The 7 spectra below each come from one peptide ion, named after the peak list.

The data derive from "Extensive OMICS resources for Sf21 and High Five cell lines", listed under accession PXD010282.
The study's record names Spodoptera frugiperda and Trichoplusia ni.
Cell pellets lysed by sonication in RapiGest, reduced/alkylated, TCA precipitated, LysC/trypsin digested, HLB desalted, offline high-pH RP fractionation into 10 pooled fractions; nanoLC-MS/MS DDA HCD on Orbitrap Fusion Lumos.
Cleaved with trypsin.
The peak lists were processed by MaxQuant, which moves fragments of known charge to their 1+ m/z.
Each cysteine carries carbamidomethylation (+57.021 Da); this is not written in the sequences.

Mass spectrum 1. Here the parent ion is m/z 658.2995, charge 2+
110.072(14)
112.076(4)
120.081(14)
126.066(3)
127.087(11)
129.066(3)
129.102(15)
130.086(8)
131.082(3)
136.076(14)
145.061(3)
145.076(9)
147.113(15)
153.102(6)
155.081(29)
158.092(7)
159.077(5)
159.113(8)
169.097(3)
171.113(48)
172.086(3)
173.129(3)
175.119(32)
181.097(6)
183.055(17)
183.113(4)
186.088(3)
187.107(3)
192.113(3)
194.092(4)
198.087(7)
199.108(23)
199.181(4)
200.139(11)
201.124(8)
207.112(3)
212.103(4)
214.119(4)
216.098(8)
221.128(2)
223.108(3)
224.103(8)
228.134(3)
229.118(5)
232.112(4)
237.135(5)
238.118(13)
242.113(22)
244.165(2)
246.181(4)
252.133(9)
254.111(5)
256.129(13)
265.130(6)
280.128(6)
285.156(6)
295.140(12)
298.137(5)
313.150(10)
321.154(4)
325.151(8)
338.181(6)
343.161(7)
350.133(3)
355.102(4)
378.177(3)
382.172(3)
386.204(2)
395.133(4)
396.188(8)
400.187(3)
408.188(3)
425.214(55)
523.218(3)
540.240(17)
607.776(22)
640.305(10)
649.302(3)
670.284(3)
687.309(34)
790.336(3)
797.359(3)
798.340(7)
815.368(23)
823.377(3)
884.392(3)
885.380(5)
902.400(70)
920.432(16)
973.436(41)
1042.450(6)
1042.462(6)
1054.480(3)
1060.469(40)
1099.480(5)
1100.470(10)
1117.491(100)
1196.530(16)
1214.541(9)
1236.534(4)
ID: TPGSASQFDSYR
Conf.: almost certain, 99%
Calculated monoisotopic mass: 1314.5840 Da
Precursor error: +0.3 ppm
Matched intensity: 72%
Bonds covered: 11 of 11
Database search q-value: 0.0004
Order taken from the database: none
Fragment matches:
* 175.119 = y(1)
* 338.181 = y(2)
* 425.214 = y(3)
* 540.240 = y(4)
* 687.309 = y(5)
* 815.368 = y(6)
* 408.188 = y(6)^2
* 902.400 = y(7)
* 973.436 = y(8)
* 1060.469 = y(9)
* 1117.491 = y(10)
* 1214.541 = y(11)
* 607.776 = y(11)^2
* 199.108 = b(2)
* 256.129 = b(3)
* 343.161 = b(4)
* 158.092 = y(1)-NH3
* 321.154 = y(2)-NH3
* 523.218 = y(4)-NH3
* 670.284 = y(5)-NH3
* 797.359 = y(6)-H2O
* 798.340 = y(6)-NH3
* 884.392 = y(7)-H2O
* 885.380 = y(7)-NH3
* 1042.462 = y(9)-H2O
* 1099.480 = y(10)-H2O
* 1100.470 = y(10)-NH3
* 1196.530 = y(11)-H2O
* 181.097 = b(2)-H2O
* 238.118 = b(3)-H2O
* 325.151 = b(4)-H2O
* 396.188 = b(5)-H2O
* 171.113 = a(2)
* 228.134 = a(3)
* 127.087 = int(PG-CO)
* 131.082 = int(SA-CO)
* 145.061 = int(GS)
* 155.081 = int(PG)
* 159.077 = int(SA)
* 198.087 = int(SQ-H2O)
* 216.098 = int(SQ)
* 224.103 = int(PGS-H2O)
* 242.113 = int(PGS)
* 313.150 = int(PGSA)
* 350.133 = int(FDS)
* 120.081 = imm F
* 136.076 = imm Y

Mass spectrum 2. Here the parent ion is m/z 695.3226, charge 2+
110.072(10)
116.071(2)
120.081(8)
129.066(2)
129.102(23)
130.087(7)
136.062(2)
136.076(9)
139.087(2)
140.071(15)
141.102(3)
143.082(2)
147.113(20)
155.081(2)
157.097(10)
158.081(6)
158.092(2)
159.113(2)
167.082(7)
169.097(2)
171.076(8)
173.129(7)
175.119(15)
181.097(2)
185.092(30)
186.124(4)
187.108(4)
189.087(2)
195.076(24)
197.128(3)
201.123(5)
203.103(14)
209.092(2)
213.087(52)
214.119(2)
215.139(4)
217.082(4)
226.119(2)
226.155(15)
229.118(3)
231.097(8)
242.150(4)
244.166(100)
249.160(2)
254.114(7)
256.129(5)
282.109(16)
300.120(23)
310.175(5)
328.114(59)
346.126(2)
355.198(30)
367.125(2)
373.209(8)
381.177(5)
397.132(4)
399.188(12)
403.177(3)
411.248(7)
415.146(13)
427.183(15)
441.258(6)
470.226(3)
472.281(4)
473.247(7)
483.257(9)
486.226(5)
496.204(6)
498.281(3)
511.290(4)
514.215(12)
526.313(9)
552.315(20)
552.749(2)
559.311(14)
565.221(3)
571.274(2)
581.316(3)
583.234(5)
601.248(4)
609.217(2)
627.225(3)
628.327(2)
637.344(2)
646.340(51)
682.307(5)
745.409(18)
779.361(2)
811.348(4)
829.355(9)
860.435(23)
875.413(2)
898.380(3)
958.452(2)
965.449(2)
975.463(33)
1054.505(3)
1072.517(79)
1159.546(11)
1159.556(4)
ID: ETSPDDVSSVEPK
Conf.: almost certain, 99%
Calculated monoisotopic mass: 1388.6307 Da
Precursor error: -0.1 ppm
Matched intensity: 69%
Bonds covered: 11 of 12
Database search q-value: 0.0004
Order taken from the database: E1-T2
Fragment matches:
* 147.113 = y(1)
* 244.166 = y(2)
* 373.209 = y(3)
* 472.281 = y(4)
* 559.311 = y(5)
* 646.340 = y(6)
* 745.409 = y(7)
* 860.435 = y(8)
* 975.463 = y(9)
* 1072.517 = y(10)
* 1159.546 = y(11)
* 231.097 = b(2)
* 129.102 = y(1)-H2O
* 130.087 = y(1)-NH3
* 226.155 = y(2)-H2O
* 355.198 = y(3)-H2O
* 628.327 = y(6)-H2O
* 1054.505 = y(10)-H2O
* 571.274 = y(11)-H2O^2
* 213.087 = b(2)-H2O
* 300.120 = b(3)-H2O
* 627.225 = b(6)-H2O
* 203.103 = a(2)
* 157.097 = int(SP-CO)
* 159.113 = int(VS-CO)
* 167.082 = int(SP-H2O)
* 169.097 = int(VS-H2O)
* 171.076 = int(TS-H2O)
* 185.092 = int(SP)
* 187.108 = int(VS)
* 189.087 = int(TS)
* 201.123 = int(VE-CO)
* 229.118 = int(VE)
* 328.114 = int(PDD)
* 415.146 = int(SPDD)
* 427.183 = int(PDDV)
* 514.215 = int(PDDVS)
* 601.248 = int(PDDVSS)

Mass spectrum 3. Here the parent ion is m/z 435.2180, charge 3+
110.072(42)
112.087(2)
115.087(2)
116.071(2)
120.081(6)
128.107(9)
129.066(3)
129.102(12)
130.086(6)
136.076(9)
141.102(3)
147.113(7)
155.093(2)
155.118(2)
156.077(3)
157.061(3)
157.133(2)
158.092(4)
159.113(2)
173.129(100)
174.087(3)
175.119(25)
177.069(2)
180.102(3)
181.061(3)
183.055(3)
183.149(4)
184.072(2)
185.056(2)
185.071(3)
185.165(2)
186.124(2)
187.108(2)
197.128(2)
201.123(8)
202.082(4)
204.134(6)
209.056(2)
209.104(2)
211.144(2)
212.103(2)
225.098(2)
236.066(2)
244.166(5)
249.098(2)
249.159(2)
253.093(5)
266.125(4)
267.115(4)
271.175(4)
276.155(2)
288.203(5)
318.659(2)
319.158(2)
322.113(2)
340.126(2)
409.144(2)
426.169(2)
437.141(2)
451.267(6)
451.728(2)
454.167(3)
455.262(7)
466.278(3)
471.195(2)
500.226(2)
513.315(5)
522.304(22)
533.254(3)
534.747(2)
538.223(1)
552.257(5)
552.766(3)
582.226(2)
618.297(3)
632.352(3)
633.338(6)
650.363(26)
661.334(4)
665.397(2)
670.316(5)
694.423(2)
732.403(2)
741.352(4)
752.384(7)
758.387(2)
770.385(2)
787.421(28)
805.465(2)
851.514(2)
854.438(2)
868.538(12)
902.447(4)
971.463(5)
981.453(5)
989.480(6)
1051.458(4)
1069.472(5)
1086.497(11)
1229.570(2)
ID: SINSDHQAYLR
Conf.: almost certain, 99%
Calculated monoisotopic mass: 1302.6317 Da
Precursor error: +0.4 ppm
Matched intensity: 60%
Bonds covered: 9 of 10
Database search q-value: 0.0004
From protein: SFRICE_016790 (LOC118277087, A0A2H1WSX9)
Position in protein: 22-32
Organism: Spodoptera frugiperda
Order taken from the database: S1-I2
Fragment matches:
* 175.119 = y(1)
* 288.203 = y(2)
* 451.267 = y(3)
* 522.304 = y(4)
* 650.363 = y(5)
* 787.421 = y(6)
* 902.447 = y(7)
* 451.728 = y(7)^2
* 989.480 = y(8)
* 201.123 = b(2)
* 158.092 = y(1)-NH3
* 271.175 = y(2)-NH3
* 633.338 = y(5)-NH3
* 971.463 = y(8)-H2O
* 1086.497 = y(9)-NH3
* 173.129 = a(2)
* 174.087 = int(NS-CO)
* 184.072 = int(NS-H2O)
* 202.082 = int(NS)
* 225.098 = int(DH-CO)
* 253.093 = int(DH)
* 266.125 = int(HQ)
* 322.113 = int(SDH-H2O)
* 340.126 = int(SDH)
* 454.167 = int(NSDH)
* 500.226 = int(HQAY)
* 110.072 = imm H
* 112.087 = imm R-NH3
* 136.076 = imm Y

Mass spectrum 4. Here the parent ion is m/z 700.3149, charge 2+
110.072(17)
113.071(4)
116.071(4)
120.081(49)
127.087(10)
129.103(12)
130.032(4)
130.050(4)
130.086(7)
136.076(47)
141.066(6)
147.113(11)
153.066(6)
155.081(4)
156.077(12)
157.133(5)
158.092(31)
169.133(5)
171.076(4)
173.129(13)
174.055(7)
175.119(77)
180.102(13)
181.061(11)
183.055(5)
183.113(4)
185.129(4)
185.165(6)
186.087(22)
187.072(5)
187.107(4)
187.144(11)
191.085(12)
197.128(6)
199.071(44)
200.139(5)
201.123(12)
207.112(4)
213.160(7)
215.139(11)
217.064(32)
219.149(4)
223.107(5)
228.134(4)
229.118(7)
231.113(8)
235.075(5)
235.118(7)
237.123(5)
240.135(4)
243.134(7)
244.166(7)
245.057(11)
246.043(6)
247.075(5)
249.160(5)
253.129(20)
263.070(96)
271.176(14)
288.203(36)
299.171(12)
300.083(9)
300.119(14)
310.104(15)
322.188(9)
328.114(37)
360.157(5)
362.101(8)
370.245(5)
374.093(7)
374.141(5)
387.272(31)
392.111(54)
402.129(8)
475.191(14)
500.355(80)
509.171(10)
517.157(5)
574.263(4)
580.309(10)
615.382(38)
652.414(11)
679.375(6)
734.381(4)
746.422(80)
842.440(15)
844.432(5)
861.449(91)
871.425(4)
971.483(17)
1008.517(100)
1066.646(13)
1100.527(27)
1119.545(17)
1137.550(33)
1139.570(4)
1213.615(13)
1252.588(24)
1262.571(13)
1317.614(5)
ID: M(ox)DEFDMDIVIR
Conf.: almost certain, 99%
Calculated monoisotopic mass: 1398.6159 Da
Precursor error: -0.5 ppm
Matched intensity: 59%
Bonds covered: 10 of 10
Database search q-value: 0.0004
Order taken from the database: none
Fragment matches:
* 175.119 = y(1)
* 288.203 = y(2)
* 387.272 = y(3)
* 500.355 = y(4)
* 615.382 = y(5)
* 746.422 = y(6)
* 861.449 = y(7)
* 1008.517 = y(8)
* 1252.588 = y(10)
* 263.070 = b(2)
* 392.111 = b(3)
* 158.092 = y(1)-NH3
* 271.176 = y(2)-NH3
* 370.245 = y(3)-NH3
* 1119.545 = y(9)-H2O
* 199.071 = b(2)-CH4SO
* 245.057 = b(2)-H2O
* 328.114 = b(3)-CH4SO
* 235.075 = a(2)
* 185.165 = int(IV-CO)
* 201.123 = int(DI-CO)
* 213.160 = int(IV)
* 229.118 = int(DI)
* 247.075 = int(DM)
* 360.157 = int(MDI)
* 362.101 = int(DMD)
* 509.171 = int(FDMD)
* 120.081 = imm F

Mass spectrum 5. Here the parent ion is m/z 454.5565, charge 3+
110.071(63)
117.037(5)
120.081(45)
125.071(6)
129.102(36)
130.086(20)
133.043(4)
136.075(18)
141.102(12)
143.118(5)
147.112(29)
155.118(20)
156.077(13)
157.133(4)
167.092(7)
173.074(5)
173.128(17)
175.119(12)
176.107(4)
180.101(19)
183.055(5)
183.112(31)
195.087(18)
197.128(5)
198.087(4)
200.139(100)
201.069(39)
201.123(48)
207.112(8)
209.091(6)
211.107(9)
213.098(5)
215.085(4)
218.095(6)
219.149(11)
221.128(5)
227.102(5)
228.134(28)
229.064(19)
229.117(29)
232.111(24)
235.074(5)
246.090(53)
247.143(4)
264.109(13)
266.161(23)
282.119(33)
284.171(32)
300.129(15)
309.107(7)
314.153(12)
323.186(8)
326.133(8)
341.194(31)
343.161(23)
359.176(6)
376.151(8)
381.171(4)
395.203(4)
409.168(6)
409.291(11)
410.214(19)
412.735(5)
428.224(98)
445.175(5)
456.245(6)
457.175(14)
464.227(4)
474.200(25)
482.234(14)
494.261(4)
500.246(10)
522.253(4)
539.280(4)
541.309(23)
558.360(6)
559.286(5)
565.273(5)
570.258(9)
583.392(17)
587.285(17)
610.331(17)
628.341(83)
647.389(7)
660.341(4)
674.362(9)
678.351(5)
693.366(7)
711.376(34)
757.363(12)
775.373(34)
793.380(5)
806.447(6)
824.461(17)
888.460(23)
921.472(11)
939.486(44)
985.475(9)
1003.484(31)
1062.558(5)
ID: MNIDLM(ox)SISGHK
Conf.: almost certain, 99%
Calculated monoisotopic mass: 1360.6479 Da
Precursor error: -0.2 ppm
Matched intensity: 54%
Bonds covered: 10 of 11
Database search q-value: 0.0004
Order taken from the database: M1-N2
Fragment matches:
* 147.112 = y(1)
* 284.171 = y(2)
* 341.194 = y(3)
* 428.224 = y(4)
* 541.309 = y(5)
* 628.341 = y(6)
* 775.373 = y(7)
* 888.460 = y(8)
* 1003.484 = y(9)
* 246.090 = b(2)
* 359.176 = b(3)
* 474.200 = b(4)
* 587.285 = b(5)
* 129.102 = y(1)-H2O
* 130.086 = y(1)-NH3
* 266.161 = y(2)-H2O
* 410.214 = y(4)-H2O
* 610.331 = y(6)-H2O
* 711.376 = y(7)-CH4SO
* 757.363 = y(7)-H2O
* 824.461 = y(8)-CH4SO
* 939.486 = y(9)-CH4SO
* 985.475 = y(9)-H2O
* 229.064 = b(2)-NH3
* 457.175 = b(4)-NH3
* 570.258 = b(5)-NH3
* 218.095 = a(2)
* 559.286 = a(5)
* 264.109 = int(SGH-H2O)
* 282.119 = int(SGH)
* 343.161 = int(NID)
* 376.151 = int(DLM(ox))
* 395.203 = int(ISGH)
* 456.245 = int(NIDL)
* 110.071 = imm H

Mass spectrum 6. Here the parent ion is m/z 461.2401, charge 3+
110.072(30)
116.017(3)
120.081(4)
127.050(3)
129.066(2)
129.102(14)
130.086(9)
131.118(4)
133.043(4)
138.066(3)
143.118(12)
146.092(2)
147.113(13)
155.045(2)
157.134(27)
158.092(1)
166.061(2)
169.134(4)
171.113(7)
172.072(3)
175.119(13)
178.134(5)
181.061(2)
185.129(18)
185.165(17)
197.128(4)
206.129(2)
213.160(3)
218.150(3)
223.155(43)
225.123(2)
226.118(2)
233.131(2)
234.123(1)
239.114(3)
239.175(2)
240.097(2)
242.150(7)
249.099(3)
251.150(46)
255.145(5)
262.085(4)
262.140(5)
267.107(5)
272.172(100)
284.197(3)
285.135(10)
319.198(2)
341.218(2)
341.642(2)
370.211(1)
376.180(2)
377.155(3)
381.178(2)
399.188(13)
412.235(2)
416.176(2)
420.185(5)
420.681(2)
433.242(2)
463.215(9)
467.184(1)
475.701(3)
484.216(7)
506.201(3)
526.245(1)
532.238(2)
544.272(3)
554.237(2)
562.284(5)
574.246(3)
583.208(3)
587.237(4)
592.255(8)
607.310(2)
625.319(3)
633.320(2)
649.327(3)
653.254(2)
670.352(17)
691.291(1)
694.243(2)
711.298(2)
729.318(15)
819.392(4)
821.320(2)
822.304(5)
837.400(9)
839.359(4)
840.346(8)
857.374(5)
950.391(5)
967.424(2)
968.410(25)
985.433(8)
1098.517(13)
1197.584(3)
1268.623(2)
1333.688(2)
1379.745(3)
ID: LAVIQQHESNDK
Conf.: almost certain, 99%
Calculated monoisotopic mass: 1380.6997 Da
Precursor error: -0.9 ppm
Matched intensity: 35%
Bonds covered: 11 of 11
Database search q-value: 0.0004
Order taken from the database: none
Fragment matches:
* 147.113 = y(1)
* 262.140 = y(2)
* 376.180 = y(3)
* 463.215 = y(4)
* 592.255 = y(5)
* 729.318 = y(6)
* 857.374 = y(7)
* 985.433 = y(8)
* 1098.517 = y(9)
* 1197.584 = y(10)
* 1268.623 = y(11)
* 185.129 = b(2)
* 284.197 = b(3)
* 129.102 = y(1)-H2O
* 130.086 = y(1)-NH3
* 574.246 = y(5)-H2O
* 839.359 = y(7)-H2O
* 840.346 = y(7)-NH3
* 420.185 = y(7)-H2O^2
* 420.681 = y(7)-NH3^2
* 967.424 = y(8)-H2O
* 968.410 = y(8)-NH3
* 484.216 = y(8)-H2O^2
* 157.134 = a(2)
* 341.218 = int(VIQ)
* 370.211 = int(IQQ)
* 110.072 = imm H

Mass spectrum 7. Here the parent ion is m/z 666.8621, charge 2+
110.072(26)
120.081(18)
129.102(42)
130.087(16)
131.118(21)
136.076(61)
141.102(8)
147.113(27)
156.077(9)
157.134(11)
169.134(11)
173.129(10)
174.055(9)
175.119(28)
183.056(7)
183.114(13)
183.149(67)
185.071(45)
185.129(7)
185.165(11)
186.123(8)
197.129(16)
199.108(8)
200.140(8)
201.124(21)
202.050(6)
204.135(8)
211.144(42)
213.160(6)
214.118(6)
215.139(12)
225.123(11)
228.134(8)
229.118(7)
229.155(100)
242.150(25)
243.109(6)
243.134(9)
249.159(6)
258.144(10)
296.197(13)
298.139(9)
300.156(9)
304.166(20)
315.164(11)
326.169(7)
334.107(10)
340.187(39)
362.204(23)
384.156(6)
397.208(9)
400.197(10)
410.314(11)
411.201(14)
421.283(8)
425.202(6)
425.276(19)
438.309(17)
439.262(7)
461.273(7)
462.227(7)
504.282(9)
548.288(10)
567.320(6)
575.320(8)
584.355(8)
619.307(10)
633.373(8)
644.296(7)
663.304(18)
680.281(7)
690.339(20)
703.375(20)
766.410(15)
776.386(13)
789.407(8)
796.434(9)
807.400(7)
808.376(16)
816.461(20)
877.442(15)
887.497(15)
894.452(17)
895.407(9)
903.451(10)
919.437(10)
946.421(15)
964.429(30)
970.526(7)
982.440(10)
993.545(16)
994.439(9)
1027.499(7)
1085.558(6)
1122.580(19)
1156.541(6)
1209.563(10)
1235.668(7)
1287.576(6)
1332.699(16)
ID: PLEVQGTFVSQK
Conf.: almost certain, 99%
Calculated monoisotopic mass: 1331.7085 Da
Precursor error: +0.8 ppm
Matched intensity: 25%
Bonds covered: 7 of 11
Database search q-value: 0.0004
Order taken from the database: V4-Q5, G6-F8, S10-Q11
Fragment matches:
* 147.113 = y(1)
* 362.204 = y(3)
* 461.273 = y(4)
* 766.410 = y(7)
* 993.545 = y(9)
* 1122.580 = y(10)
* 1235.668 = y(11)
* 211.144 = b(2)
* 340.187 = b(3)
* 567.320 = b(5)
* 129.102 = y(1)-H2O
* 130.087 = y(1)-NH3
* 258.144 = y(2)-NH3
* 877.442 = y(8)-NH3
* 183.149 = a(2)
* 315.164 = int(VSQ)
* 120.081 = imm F